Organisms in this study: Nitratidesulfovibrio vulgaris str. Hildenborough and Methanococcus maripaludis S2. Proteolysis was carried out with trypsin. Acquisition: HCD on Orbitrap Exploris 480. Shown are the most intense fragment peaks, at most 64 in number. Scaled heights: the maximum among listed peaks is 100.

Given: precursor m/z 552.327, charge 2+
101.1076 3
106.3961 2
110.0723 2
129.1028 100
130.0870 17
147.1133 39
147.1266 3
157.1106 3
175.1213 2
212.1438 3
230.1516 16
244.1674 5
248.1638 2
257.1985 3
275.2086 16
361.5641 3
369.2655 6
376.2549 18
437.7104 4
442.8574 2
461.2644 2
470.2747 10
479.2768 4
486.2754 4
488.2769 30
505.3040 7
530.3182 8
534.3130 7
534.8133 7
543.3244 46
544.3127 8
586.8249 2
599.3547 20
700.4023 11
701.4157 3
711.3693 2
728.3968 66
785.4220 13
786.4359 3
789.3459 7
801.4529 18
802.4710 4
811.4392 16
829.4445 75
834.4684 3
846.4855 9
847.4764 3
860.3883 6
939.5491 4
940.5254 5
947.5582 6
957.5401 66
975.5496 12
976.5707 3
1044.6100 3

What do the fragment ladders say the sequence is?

The precursor's neutral mass is 1102.639 Da, given m/z 552.327 and charge 2+.

y ions, from the C-terminus, starting at water plus a proton (19.018):
y1 147.1133: +128.0955 = K
y2 275.2086: +128.0953 = K
y3 376.2549: +101.0463 = T
y4 505.3040: +129.0491 = E
y 834.4684: +329.1644 = residues left unassigned
y 947.5582: +113.0898 = L/I
Taking the last y ion from MH+ leaves 156.09 = R

The b ions, taken from the N-terminus, build up from a proton (1.007):
b 369.2655: +368.2582 = residues left unassigned
b 599.3547: +230.0892 = a gap (could be E + T, or M + V, in either order)
b 728.3968: +129.0421 = E
b 829.4445: +101.0477 = T
b 957.5401: +128.0956 = K
Spacing between the final b ion and MH+ minus water: 128.10 = K

The complement of y 834.4684 lies 99.08 from b 369.2655: V

From these steps alone: RLV<230.0892>ETKK. L is written for L/I.

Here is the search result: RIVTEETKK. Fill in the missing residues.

TE accounts for the 230.0892 gap (calc. 230.090).
Its calculated mass is 1102.635 Da, and the precursor gives 1102.639.

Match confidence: 0.99
Annotated peaks:
- immonium K, 101.1076
- y1-H2O, 129.1028
- y1-NH3, 130.0870
- y1, 147.1133
- TK internal, 230.1516
- y2-H2O, 257.1985
- y2, 275.2086
- b3, 369.2655
- y3, 376.2549
- b8-H2O++, 470.2747
- b8++, 479.2768
- y4-NH3, 488.2769
- y4, 505.3040
- parent-H2O++, 543.3244
- b5, 599.3547
- a6, 700.4023
- b6-NH3, 711.3693
- b6, 728.3968
- a7, 801.4529
- b7-H2O, 811.4392
- b7, 829.4445
- y7, 834.4684
- b8-H2O, 939.5491
- b8-NH3, 940.5254
- y8, 947.5582
- b8, 957.5401